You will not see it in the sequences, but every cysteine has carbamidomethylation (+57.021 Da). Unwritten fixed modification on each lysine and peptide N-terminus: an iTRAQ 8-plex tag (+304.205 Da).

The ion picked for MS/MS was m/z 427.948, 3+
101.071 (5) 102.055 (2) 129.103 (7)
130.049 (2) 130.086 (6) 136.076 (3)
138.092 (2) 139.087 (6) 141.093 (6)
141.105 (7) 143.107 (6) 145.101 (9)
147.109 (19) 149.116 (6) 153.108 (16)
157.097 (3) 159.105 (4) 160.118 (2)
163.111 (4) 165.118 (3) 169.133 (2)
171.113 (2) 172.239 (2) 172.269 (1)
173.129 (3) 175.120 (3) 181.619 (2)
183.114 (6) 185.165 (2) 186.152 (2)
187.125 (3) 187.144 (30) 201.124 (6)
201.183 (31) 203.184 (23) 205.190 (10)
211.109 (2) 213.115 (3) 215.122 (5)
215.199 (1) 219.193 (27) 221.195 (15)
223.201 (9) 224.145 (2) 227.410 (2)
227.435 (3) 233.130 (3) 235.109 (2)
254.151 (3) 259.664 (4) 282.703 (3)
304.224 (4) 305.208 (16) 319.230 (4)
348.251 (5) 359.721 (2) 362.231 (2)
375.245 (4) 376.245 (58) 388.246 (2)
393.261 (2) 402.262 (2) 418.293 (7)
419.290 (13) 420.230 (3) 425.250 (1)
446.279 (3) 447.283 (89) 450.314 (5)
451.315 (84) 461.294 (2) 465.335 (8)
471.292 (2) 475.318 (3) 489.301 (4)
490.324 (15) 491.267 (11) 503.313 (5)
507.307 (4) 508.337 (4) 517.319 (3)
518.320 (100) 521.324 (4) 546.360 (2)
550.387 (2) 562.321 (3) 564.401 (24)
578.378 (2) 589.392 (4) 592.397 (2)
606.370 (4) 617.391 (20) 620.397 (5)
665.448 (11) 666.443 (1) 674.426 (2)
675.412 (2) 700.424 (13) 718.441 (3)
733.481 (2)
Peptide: AAAVTLK (confident, 99%)
Modified residues: only the fixed ones; Elemental formula: C44[13C]14H104N14[15N]2O15; Calculated mass: 1280.8277 Da; Matched intensity: 51%; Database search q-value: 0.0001; Neutral mass: 1280.822 Da; Order not shown by the fragments: none
What each peak is: 171.113 internal-AV | 282.703 y2++ | 305.208 whole tag | 348.251 a1 | 376.245 b1 | 419.290 a2 | 447.283 b2 | 451.315 y1 | 490.324 a3 | 518.320 b3 | 564.401 y2 | 589.392 a4 | 617.391 b4 | 665.448 y3 | 700.424 b5-H2O | 718.441 b5

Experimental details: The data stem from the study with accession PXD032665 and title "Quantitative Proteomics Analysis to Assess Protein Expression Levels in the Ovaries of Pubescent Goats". The sample analysed here came from Capra hircus. Sample conditions: strain: Anhui white goat; material: ovary; itraq mix: prepubertal and pubertal ovaries. Cleavage enzyme: trypsin. Note that the instrument was Q Exactive HF.